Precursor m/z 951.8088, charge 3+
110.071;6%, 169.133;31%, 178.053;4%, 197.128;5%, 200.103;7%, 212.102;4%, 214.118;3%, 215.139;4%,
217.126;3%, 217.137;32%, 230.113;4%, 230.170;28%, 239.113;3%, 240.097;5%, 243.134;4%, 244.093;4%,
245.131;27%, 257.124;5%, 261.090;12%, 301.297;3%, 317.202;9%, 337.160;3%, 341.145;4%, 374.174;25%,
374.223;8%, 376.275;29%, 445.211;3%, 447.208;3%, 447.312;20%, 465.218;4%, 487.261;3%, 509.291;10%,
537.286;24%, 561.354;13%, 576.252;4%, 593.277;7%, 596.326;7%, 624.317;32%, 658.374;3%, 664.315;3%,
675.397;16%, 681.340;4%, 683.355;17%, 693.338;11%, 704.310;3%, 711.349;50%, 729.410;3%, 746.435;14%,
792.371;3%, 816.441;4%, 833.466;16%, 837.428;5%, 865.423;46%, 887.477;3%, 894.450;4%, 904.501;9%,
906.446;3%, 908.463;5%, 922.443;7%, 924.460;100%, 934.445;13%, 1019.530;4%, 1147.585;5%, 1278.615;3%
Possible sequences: {"LMEIAQQQHAQQQTAGADASANNAK[TMT6plex]": "confident"}
Elemental formula: C114[13C]4H194N37[15N]O42S
Calculated monoisotopic mass: 2852.4038 Da
Precursor mass error: +0.3 ppm
Share of listed intensity explained: 55%
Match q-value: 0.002
Precursor neutral mass: 2852.405 Da
Fragment matches:
110.071,immonium H
200.103,int. AQ
212.102,int. QT-H2O
215.139,int. EI-CO
217.137,a2
230.113,int. QT
230.170,intact tag
243.134,int. EI
244.093,int. GAD
245.131,b2
257.124,int. QQ
261.090,int. ME
337.160,int. QHA
374.174,b3
376.275,y1
445.211,int. MEIA
447.312,y2
465.218,int. QQHA
487.261,b4
561.354,y3
658.374,y4-NH3
675.397,y4
729.410,y5-NH3
746.435,y5
816.441,y6-NH3
833.466,y6
887.477,y7-NH3
904.501,y7
924.460,b8-H2O
1019.530,y8
1147.585,y10
1278.615,b11

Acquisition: The peptides come from proteins digested with trypsin.